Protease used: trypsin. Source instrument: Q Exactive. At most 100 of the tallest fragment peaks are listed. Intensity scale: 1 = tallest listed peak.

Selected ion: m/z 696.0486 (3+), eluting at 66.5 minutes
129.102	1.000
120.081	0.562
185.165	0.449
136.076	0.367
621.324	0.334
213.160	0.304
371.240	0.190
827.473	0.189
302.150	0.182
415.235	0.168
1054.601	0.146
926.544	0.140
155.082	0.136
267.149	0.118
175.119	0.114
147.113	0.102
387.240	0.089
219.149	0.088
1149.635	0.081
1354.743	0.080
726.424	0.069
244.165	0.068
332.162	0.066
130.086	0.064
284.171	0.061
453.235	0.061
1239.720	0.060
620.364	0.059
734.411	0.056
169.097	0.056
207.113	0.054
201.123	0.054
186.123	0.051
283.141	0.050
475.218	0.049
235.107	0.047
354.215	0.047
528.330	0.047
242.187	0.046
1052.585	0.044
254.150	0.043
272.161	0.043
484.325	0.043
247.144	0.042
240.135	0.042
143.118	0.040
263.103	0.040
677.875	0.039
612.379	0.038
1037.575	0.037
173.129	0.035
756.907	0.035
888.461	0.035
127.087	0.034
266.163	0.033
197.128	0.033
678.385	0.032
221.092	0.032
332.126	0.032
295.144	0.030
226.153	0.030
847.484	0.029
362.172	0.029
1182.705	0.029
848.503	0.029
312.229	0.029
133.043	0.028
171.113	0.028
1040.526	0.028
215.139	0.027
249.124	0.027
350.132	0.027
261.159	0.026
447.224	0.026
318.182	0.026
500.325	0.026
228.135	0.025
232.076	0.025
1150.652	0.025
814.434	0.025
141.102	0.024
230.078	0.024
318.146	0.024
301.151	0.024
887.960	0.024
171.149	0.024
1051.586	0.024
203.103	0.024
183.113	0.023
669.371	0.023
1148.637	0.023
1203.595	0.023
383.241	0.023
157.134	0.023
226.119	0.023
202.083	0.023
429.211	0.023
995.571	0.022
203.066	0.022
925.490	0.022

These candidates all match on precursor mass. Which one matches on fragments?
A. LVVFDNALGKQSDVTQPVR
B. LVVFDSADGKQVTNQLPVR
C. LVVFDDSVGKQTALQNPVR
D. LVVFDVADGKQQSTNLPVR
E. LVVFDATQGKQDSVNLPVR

Option: B; peptide: LVVFDSADGKQVTNQLPVR. The matched b and y ions number 8 for A, 19 for B, 9 for C, 9 for D and 9 for E.

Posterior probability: 0.99
Assigned peaks: 120.081 imm(F) | 173.129 internal-VT-CO | 175.119 y1+ | 183.113 internal-VT-H2O | 185.165 a2+ | 186.123 y3++ | 197.128 internal-PV | 201.123 internal-VT | 203.066 internal-DS | 213.160 b2+ | 219.149 internal-VF-CO | 228.135 internal-QV | 235.107 internal-FD-CO | 247.144 internal-VF | 263.103 internal-FD | 301.151 internal-DGK | 312.229 b3+ | 354.215 y3-NH3+ | 362.172 internal-VFD | 371.240 y3+ | 429.211 internal-DGKQ | 484.325 y4+ | 612.379 y5+ | 620.364 y11++ | 621.324 b12-H2O++ | 669.371 y12-NH3++ | 677.875 y12++ | 726.424 y6+ | 756.907 y14++ | 814.434 y15++ | 827.473 y7+ | 887.960 y16++ | 888.461 y16++ isotope | 926.544 y8+ | 1037.575 y9-NH3+ | 1054.601 y9+ | 1182.705 y10+ | 1239.720 y11+ | 1354.743 y12+